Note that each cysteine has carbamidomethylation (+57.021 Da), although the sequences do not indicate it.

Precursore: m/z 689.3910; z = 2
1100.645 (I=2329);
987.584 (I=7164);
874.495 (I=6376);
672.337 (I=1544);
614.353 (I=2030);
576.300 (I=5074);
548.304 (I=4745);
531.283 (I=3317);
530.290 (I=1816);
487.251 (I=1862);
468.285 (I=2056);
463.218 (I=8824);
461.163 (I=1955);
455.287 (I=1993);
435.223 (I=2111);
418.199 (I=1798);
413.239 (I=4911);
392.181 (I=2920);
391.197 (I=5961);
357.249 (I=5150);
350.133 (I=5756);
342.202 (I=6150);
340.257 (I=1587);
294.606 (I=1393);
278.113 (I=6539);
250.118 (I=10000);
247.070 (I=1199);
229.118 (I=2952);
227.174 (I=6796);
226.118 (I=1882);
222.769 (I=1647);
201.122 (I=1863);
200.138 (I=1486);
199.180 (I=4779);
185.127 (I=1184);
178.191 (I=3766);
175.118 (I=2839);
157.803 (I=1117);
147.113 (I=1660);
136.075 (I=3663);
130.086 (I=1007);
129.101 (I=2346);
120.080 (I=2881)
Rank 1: NYIIFIEQPLK
Conf.: confident
Calculated monoisotopic mass: 1376.7704 Da; Intensity explained: 40%; Backbone bonds with an ion: 6 of 10; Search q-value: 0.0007; Protein: Carotenoid-cleaving dioxygenase, mitochondrial (BCO2, Q9BYV7); Measured neutral mass: 1376.767 Da; Residues whose order the peaks leave open: N1-Y2, F5-I6, E7-Q8, P9-L10
Explained peaks: 147.113 (y1), 357.249 (y3), 614.353 (y5), 874.495 (y7), 987.584 (y8), 278.113 (b2), 391.197 (b3), 129.101 (y1-18), 130.086 (y1-17), 468.285 (y4-17), 487.251 (b4-17), 250.118 (a2), 120.080 (F immonium), 136.075 (Y immonium)

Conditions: The sample was taken from Homo sapiens. Recorded for this sample: material: retinal pigment epithelium, organelle-enriched fraction; clinical group: no AMD (Minnesota Grading System stage 1). enzyme=trypsin. The experiment used Orbitrap Fusion Lumos as its mass spectrometer.